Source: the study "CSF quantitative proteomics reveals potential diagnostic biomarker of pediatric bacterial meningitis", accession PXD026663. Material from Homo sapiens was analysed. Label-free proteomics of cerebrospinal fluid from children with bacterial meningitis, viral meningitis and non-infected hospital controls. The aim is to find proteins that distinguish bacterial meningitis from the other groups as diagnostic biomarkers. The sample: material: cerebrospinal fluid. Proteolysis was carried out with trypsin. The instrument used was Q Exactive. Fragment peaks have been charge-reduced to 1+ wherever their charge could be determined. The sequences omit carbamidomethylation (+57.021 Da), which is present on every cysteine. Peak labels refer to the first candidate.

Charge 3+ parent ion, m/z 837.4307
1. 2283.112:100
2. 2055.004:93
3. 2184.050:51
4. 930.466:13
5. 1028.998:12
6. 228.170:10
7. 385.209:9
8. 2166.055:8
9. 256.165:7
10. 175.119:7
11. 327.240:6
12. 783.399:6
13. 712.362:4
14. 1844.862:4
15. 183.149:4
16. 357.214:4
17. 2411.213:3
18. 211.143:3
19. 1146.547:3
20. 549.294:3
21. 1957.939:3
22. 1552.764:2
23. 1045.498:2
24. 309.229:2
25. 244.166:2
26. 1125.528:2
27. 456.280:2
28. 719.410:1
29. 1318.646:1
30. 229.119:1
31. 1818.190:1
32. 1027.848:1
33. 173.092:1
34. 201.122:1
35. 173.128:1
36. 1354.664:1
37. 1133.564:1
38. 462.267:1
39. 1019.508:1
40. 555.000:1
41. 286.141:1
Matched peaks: TA internal (173.092) | VT-CO internal (173.128) | y1 (175.119) | VT internal (201.122) | b2-NH3 (211.143) | b2 (228.170) | VE internal (229.119) | b3-H2O (309.229) | b3 (327.240) | KVE internal (357.214) | b4 (456.280) | y4 (462.267) | y5 (549.294) | y6 (712.362) | y7 (783.399) | y8 (930.466) | y9 (1045.498) | y10 (1146.547) | y16 (1844.862) | y17 (1957.939) | y18 (2055.004) | y19-H2O (2166.055) | y19 (2184.050) | y20 (2283.112) | y21 (2411.213)
ID: VKVEPLYELVTATDFAYSSTVR with a sodium ion in place of a proton (+21.982 Da) (unlocalised) [probable, 90%]
Protein: Complement component C8 beta chain (C8B, P07358) | Position in protein: 465-486 | Taxon: Homo sapiens